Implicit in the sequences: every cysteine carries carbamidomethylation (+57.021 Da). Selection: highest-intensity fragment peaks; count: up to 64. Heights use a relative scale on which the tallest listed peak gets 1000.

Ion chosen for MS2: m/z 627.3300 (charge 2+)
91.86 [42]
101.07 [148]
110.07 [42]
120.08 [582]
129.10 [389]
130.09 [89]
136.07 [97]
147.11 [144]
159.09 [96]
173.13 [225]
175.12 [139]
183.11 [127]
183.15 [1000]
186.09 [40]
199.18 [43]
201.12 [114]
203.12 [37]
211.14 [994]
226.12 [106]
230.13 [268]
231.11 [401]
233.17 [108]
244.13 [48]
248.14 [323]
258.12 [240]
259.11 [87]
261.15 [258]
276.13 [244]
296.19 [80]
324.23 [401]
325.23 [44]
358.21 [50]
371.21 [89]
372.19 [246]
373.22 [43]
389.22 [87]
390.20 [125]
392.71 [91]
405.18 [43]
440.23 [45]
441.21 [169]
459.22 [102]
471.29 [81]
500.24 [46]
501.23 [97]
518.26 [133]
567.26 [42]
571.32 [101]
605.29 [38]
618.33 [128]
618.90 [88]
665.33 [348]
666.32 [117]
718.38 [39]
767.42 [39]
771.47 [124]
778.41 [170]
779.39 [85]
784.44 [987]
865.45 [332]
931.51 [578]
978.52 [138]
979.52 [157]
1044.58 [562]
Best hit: QFLSLFQENK (firm)
PTMs: none | Molecular formula: C58H88N14O17 | Calculated mass: 1252.6452 Da | Error: +0.2 ppm | Share of listed intensity explained: 40% | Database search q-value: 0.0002 | Source protein: Protein-lysine N-methyltransferase EFM1 (EFM1, P38732) | Precursor neutral mass: 1252.645 Da
Labelled peaks: [(147.11, "y1"), (261.15, "y2"), (390.20, "y3"), (518.26, "y4"), (665.33, "y5"), (778.41, "y6"), (865.45, "y7"), (978.52, "y8"), (276.13, "b2"), (389.22, "b3"), (129.10, "y1-H2O"), (130.09, "y1-NH3"), (244.13, "y2-NH3"), (500.24, "y4-H2O"), (501.23, "y4-NH3"), (258.12, "b2-H2O"), (259.11, "b2-NH3"), (371.21, "b3-H2O"), (372.19, "b3-NH3"), (459.22, "b4-NH3"), (571.32, "b5-H2O"), (718.38, "b6-H2O"), (101.07, "a1"), (248.14, "a2"), (618.33, "precursor-H2O++"), (405.18, "internal FQE"), (120.08, "imm F"), (979.52, "y8 iso1")]

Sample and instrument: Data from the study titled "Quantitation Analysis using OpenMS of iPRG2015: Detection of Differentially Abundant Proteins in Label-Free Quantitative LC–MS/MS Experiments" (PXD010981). In terms of species, the sample is from Saccharomyces cerevisiae. Sample details: strain: S288c (ATCC 204508); material: tryptic digest of whole cells with spiked-in protein digests; spike-in mixture: sample 1. The protease here was trypsin. Recorded with HCD fragmentation (instrument: Q Exactive).